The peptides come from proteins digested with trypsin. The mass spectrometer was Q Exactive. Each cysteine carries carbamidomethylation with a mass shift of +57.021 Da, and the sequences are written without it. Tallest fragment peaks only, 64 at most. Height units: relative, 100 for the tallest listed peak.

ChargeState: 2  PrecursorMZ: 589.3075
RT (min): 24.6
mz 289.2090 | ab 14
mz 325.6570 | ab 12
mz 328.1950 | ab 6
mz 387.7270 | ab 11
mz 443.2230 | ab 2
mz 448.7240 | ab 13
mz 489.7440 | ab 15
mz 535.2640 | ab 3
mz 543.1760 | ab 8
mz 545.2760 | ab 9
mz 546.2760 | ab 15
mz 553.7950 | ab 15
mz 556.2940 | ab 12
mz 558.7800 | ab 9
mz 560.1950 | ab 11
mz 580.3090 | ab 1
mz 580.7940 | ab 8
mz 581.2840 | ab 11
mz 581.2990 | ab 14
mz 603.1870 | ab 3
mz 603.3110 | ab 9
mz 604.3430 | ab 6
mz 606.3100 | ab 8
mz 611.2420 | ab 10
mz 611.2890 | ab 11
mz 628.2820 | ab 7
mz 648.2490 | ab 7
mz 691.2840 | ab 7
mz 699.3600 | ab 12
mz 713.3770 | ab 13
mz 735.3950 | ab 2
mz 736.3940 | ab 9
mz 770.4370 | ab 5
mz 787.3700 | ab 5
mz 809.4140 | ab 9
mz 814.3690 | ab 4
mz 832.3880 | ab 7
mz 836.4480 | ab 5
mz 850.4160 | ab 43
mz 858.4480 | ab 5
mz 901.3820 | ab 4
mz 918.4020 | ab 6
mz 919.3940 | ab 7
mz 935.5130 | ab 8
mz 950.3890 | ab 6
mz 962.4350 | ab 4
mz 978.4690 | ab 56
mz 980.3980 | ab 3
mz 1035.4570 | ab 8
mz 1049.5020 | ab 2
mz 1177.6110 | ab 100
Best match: AKQDMACLLK
How sure: 99%
Fragment assignments:
- 978.4690: y8
- 850.4160: y7
- 553.7950: y9++
- 489.7440: y8++
- 545.2760: y9-NH3++
- 580.7940: prec-NH3++
- 628.2820: b6-NH3
- 918.4020: b8
- 604.3430: y5
- 328.1950: b3
- 901.3820: b8-NH3
- 443.2230: b4
- 735.3950: y6
- 580.3090: prec-H2O++